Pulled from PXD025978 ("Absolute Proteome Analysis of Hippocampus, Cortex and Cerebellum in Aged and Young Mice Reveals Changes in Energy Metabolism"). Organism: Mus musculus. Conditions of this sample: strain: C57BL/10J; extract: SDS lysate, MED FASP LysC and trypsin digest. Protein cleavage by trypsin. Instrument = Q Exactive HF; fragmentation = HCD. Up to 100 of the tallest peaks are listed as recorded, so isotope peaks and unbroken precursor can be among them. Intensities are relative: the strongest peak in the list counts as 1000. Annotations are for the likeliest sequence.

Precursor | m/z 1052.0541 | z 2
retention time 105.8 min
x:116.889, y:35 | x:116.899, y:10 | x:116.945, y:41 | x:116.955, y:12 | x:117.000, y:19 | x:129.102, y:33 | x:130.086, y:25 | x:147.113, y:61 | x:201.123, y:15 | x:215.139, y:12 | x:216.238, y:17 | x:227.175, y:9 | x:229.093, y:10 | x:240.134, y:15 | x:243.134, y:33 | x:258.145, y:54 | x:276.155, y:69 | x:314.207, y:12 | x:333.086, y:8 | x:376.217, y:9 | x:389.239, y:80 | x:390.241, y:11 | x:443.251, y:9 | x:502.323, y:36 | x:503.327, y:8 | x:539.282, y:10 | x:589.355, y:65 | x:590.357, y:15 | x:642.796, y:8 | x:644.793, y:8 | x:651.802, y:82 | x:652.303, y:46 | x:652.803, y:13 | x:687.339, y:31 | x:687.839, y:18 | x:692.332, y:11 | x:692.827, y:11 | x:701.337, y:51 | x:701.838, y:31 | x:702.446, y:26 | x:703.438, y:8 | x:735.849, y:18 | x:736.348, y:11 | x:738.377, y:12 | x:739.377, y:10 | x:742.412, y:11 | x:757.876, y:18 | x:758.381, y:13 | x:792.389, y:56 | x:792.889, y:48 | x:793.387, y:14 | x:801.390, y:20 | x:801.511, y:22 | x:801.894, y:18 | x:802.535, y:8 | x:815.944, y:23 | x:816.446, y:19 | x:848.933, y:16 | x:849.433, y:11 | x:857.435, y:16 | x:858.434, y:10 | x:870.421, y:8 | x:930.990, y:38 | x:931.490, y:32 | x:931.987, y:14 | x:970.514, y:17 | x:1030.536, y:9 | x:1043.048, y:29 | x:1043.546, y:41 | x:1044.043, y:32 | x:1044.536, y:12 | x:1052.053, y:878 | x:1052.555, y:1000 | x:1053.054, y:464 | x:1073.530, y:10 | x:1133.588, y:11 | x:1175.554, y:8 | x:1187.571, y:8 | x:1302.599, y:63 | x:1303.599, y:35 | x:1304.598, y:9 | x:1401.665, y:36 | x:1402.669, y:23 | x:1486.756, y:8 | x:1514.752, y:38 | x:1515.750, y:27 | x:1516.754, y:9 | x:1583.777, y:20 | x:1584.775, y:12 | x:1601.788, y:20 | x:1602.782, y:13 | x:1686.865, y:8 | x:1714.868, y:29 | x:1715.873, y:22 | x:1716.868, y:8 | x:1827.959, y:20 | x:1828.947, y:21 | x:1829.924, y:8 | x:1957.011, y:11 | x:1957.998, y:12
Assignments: 147.113 is y1 +K | 276.155 is y2 +E | 389.239 is y3 +L | 502.323 is y4 +L | 589.355 is y5 +S | 801.511 is y7 +VL | 1133.588 is y10 +CND | 815.944 is y14++ | 930.990 is y16++ +TE | 243.134 is b2 +IE | 742.412 is b6 | 857.435 is b7 +D | 970.514 is b8 +I | 1073.530 is b9 +C | 1187.571 is b10 +N | 1302.599 is b11 +D | 651.802 is b11++ | 1401.665 is b12 +V | 701.337 is b12++ | 1514.752 is b13 +L | 757.876 is b13++ | 1601.788 is b14 +S | 801.390 is b14++ | 1714.868 is b15 +L | 1827.959 is b16 +L | 129.102 is y1-H2O | 130.086 is y1-NH3 | 258.145 is y2-H2O | 642.796 is b11-H2O++ | 692.332 is b12-H2O++ | 692.827 is b12-NH3++ | 1583.777 is b14-H2O | 792.389 is b14-H2O++ | 848.933 is b15-H2O++ | 215.139 is a2 | 1486.756 is a13 | 1686.865 is a15 | 1043.048 is p-H2O++ | 1043.546 is p-NH3++ | 1052.053 is p++ | 201.123 is int(LS) | 227.175 is int(LL) | 314.207 is int(LSL) | 333.086 is int(CND) | 443.251 is int(SLLE) | 390.241 is y3 isotope | 503.327 is y4 isotope | 590.357 is y5 isotope | 652.303 is b11++ isotope | 652.803 is b11++ 2nd isotope | 701.838 is b12++ isotope | 758.381 is b13++ isotope | 792.889 is b14-H2O++ isotope | 793.387 is b14-H2O++ 2nd isotope | 801.894 is b14++ isotope | 816.446 is y14++ isotope | 849.433 is b15-H2O++ isotope | 858.434 is b7 isotope | 931.490 is y16++ isotope | 931.987 is y16++ 2nd isotope | 1044.043 is p-NH3++ isotope | 1044.536 is p-NH3++ 2nd isotope | 1052.555 is p++ isotope | 1053.054 is p++ 2nd isotope | 1303.599 is b11 isotope | 1304.598 is b11 2nd isotope | 1402.669 is b12 isotope | 1515.750 is b13 isotope | 1516.754 is b13 2nd isotope | 1584.775 is b14-H2O isotope | 1602.782 is b14 isotope | 1715.873 is b15 isotope | 1716.868 is b15 2nd isotope
Sequence: IETELRDICNDVLSLLEK - 99%
Modifications: none; Bond coverage: 14 of 17; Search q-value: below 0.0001; Protein: 14-3-3 protein zeta/delta (Ywhaz, P63101); Location: 86-103; Neutral mass: 2102.094 Da; Order not fixed by the main ion series: I1-E2, T3-E4, L5-R6